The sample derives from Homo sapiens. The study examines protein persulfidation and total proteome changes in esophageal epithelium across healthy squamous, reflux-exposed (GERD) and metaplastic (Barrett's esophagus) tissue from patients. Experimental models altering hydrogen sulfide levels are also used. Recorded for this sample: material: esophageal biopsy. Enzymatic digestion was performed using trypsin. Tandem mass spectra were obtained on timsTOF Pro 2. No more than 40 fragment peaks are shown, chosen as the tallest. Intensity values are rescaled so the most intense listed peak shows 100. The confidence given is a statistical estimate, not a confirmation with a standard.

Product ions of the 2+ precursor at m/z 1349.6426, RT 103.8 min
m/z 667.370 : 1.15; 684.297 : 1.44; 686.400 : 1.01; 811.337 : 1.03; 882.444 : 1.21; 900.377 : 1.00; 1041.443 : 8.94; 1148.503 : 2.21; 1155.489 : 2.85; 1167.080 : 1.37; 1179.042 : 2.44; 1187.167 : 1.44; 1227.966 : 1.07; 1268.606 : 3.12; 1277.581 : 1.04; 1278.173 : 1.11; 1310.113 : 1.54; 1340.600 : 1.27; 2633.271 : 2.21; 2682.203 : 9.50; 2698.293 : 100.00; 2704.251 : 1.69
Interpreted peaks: 684.297 -> y6; 1041.443 -> y9 +GNW; 1268.606 -> b13-CH4SO; 2698.293 -> precursor
Potential peptides:
- VISAM(ox)VNSLDDNGVLIGNWSGDYSR: 60%
Precursor neutral mass: 2697.271 Da